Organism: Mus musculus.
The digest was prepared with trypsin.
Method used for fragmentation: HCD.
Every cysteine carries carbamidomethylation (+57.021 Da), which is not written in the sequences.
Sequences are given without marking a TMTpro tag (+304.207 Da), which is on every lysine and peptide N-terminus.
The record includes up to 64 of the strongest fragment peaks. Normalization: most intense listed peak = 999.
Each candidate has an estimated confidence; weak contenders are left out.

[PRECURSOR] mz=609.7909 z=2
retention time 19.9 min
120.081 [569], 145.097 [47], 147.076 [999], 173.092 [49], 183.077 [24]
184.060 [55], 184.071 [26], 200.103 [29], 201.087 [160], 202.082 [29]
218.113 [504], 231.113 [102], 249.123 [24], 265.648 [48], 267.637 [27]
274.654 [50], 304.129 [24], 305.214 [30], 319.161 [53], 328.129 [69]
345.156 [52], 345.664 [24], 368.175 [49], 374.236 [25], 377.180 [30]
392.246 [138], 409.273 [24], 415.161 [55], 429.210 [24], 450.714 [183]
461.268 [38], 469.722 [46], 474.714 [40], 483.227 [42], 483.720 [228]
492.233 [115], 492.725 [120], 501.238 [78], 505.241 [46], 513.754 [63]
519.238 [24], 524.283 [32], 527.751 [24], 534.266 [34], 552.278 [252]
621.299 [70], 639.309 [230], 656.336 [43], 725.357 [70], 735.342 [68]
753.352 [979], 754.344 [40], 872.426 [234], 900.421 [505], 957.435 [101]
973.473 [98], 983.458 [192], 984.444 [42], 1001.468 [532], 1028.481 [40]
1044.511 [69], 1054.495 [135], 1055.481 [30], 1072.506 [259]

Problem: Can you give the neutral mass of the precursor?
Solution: It comes to 1217.567 Da, via (m/z − 1.00728) × 2.

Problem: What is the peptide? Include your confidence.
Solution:
#1 SCSNFTAQ [99%]

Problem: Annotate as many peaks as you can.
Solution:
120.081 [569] immonium F, 145.097 [47] int TA-CO, 147.076 [999] y1, 173.092 [49] int TA, 183.077 [24] unassigned
184.060 [55] unassigned, 184.071 [26] int SN-H2O, 200.103 [29] y2-H2O, 201.087 [160] y2-NH3, 202.082 [29] int SN
218.113 [504] y2, 231.113 [102] int FT-H2O, 249.123 [24] int FT, 265.648 [48] unassigned, 267.637 [27] unassigned
274.654 [50] unassigned, 304.129 [24] unassigned, 305.214 [30] intact tag, 319.161 [53] y3, 328.129 [69] unassigned
345.156 [52] unassigned, 345.664 [24] unassigned, 368.175 [49] unassigned, 374.236 [25] unassigned, 377.180 [30] unassigned
392.246 [138] b1, 409.273 [24] unassigned, 415.161 [55] unassigned, 429.210 [24] unassigned, 450.714 [183] unassigned
461.268 [38] unassigned, 469.722 [46] unassigned, 474.714 [40] unassigned, 483.227 [42] unassigned, 483.720 [228] unassigned
492.233 [115] unassigned, 492.725 [120] unassigned, 501.238 [78] unassigned, 505.241 [46] unassigned, 513.754 [63] unassigned
519.238 [24] unassigned, 524.283 [32] a2, 527.751 [24] unassigned, 534.266 [34] b2-H2O, 552.278 [252] b2
621.299 [70] b3-H2O, 639.309 [230] b3, 656.336 [43] unassigned, 725.357 [70] a4, 735.342 [68] b4-H2O
753.352 [979] b4, 754.344 [40] unassigned, 872.426 [234] a5, 900.421 [505] b5, 957.435 [101] unassigned
973.473 [98] a6, 983.458 [192] b6-H2O, 984.444 [42] b6-NH3, 1001.468 [532] b6, 1028.481 [40] unassigned
1044.511 [69] a7, 1054.495 [135] b7-H2O, 1055.481 [30] b7-NH3, 1072.506 [259] b7

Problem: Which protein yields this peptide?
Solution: Tripartite motif-containing protein 2 (Trim2, Q9ESN6), residues 253 to 260 (not unique: other genes encoding it, 1).

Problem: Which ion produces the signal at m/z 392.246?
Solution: m/z 392.246: b1, the first residue (S), charge 1+.

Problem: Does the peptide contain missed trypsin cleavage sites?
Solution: No missed sites.

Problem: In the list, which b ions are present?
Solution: b1, b2, b3, b4, b5, b6 and b7.